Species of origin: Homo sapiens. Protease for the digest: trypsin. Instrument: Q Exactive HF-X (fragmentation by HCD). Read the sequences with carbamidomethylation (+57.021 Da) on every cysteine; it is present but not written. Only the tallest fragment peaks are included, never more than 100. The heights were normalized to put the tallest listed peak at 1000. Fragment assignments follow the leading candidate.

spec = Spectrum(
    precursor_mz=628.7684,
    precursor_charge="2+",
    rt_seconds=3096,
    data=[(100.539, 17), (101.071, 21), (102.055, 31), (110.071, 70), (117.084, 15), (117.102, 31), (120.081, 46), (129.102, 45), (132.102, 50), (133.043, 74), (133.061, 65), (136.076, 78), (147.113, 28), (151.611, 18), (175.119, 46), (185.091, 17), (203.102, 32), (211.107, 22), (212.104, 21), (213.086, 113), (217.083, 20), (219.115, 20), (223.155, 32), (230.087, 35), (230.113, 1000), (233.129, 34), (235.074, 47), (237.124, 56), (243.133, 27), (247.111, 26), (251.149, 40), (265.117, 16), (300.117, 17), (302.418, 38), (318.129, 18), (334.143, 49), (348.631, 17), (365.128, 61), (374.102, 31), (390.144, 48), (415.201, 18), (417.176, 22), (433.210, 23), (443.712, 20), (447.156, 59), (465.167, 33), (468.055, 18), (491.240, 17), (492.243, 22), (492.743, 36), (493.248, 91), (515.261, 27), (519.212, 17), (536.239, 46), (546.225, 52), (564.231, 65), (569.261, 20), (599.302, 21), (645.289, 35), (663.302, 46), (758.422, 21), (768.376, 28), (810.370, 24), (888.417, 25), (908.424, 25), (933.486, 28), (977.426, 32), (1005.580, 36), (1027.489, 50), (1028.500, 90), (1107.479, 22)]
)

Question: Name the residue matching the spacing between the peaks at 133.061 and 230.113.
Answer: The two peaks differ by 97.052; this matches proline (P), residue mass 97.053.

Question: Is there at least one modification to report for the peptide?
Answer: Yes. To report: oxidation on M4.

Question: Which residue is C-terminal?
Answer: N, that is, asparagine.

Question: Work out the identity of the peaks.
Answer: 133.061 y1; 230.113 y2; 390.144 y3; 318.129 b3; 465.167 b4; 564.231 b5; 663.302 b6; 810.370 b7; 212.104 y2-H2O; 213.086 b2-H2O; 300.117 b3-H2O; 447.156 b4-H2O; 546.225 b5-H2O; 599.302 b6-CH4SO; 645.289 b6-H2O; 203.102 a2; 536.239 a5; 217.083 int ES; 219.115 int M(+15.99)V-CO; 235.074 int SM(+15.99); 247.111 int M(+15.99)V; 334.143 int SM(+15.99)V; 365.128 int FGC; 433.210 int SM(+15.99)VV; 493.248 int M(+15.99)VVF; 102.055 Imm-E; 120.081 Imm-F; 133.043 Imm-C(cam)

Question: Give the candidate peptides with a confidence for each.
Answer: TESM(+15.99)VVFGCPN
Confidence: almost certain, 99%
Also possible: none